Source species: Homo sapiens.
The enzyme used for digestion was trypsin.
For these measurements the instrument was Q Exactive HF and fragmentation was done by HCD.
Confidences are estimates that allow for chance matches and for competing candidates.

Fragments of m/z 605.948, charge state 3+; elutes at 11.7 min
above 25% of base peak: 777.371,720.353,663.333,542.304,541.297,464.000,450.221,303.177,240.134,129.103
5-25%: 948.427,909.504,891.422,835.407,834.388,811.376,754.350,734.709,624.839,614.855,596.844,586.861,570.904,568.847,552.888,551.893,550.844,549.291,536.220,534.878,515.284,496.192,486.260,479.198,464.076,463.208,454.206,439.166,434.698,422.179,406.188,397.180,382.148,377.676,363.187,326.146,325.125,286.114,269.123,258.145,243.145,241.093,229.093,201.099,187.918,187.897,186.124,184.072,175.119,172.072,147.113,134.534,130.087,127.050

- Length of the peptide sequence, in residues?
  It has 24 residues.

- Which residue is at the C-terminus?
  Lysine [K].

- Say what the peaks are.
  y1-H2O+ 129.103 | y1-NH3+ 130.087 | y1+ 147.113 | int GGG 172.072 | int GGGG 229.093 | b2-H2O+ 240.134 | b2+ 258.145 | int PGGG 269.123 | int PGGGG 326.146 | y3+ 363.187 | b10++ 377.676 | b11-H2O++ 397.180 | b11++ 406.188 | b12++ 434.698 | y4+ 450.221 | b13-H2O++ 454.206 | b13++ 463.208 | y5+ 549.291 | y7+ 663.333 | y8+ 720.353 | b10+ 754.350 | y9+ 777.371 | b11+ 811.376 | y10+ 834.388 | y11+ 891.422 | y12+ 948.427

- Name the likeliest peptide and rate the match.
  #1 KEPGGGGGGGGGGGGGGGGVSSEK: firm, 99%

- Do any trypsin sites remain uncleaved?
  The enzyme failed to cut after K1, giving a count of 1.

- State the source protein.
  Zinc finger protein 503 (ZNF503, Q96F45), residues 186 to 209.

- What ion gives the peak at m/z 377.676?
  m/z: 377.676 | Ion: b10++ | Description: the first 10 residues (KEPGGGGGGG), charge 2+

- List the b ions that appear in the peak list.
  b2, b10, b11, b12 and b13.